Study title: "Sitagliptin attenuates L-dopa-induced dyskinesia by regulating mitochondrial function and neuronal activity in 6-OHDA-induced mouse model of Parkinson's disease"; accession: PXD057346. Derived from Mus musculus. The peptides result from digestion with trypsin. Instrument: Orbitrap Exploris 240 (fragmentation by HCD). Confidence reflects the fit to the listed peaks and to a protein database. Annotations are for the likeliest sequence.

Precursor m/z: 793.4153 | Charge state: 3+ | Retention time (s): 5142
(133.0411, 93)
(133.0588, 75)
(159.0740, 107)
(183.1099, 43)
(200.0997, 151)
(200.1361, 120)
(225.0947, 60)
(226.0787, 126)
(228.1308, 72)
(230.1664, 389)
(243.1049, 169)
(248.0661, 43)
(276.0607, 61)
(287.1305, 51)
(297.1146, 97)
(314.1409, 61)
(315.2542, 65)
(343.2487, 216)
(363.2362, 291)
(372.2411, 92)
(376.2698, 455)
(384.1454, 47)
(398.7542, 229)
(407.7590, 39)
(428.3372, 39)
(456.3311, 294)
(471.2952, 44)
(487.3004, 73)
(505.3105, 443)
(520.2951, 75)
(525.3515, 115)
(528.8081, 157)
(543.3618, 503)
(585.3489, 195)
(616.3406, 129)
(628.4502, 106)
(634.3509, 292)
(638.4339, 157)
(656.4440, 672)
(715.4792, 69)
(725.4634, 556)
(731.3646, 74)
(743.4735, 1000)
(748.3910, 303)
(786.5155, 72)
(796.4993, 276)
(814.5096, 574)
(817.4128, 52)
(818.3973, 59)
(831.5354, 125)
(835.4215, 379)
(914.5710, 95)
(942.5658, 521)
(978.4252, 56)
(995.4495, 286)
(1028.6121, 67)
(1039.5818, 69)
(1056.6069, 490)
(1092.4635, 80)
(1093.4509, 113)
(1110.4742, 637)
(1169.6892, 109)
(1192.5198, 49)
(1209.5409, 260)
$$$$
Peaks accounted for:
376.2698,y1
505.3105,y2
634.3509,y3
748.3910,y4
835.4215,y5
995.4495,y6
1110.4742,y7
1209.5409,y8
343.2487,b1
456.3311,b2
543.3618,b3
656.4440,b4
743.4735,b5
814.5096,b6
942.5658,b7
1056.6069,b8
1169.6892,b9
487.3004,y2-H2O
616.3406,y3-H2O
731.3646,y4-NH3
817.4128,y5-H2O
978.4252,y6-NH3
1092.4635,y7-H2O
1093.4509,y7-NH3
1192.5198,y8-NH3
525.3515,b3-H2O
638.4339,b4-H2O
725.4634,b5-H2O
796.4993,b6-H2O
1039.5818,b8-NH3
315.2542,a1
428.3372,a2
628.4502,a4
715.4792,a5
786.5155,a6
914.5710,a7
1028.6121,a8
159.0740,int SA
200.0997,int AQ
200.1361,int NL-CO
228.1308,int NL
243.1049,int QN
248.0661,int C(+57.02)S
276.0607,int DC(+57.02)
287.1305,int SAQ
314.1409,int AQN
133.0411,imm C(cam)
230.1664,tag ion
Suggested sequence: (+229.16)-LISLSAQNLVDC(+57.02)SNEEK(+229.16)
Probability correct: 0.99
Other contenders: none
Modifications: a TMT 6/10/11-plex tag on the N-terminus, carbamidomethylation on C12 and a TMT 6/10/11-plex tag on K17
Chemical formula: C95[13C]8H174N24[15N]2O35S
Bonds covered: 16 of 16
Protein match: Cathepsin S (Ctss, O70370)
Position in protein: 167-183
Protein's organism: Mus musculus
Stretches of unproven order: none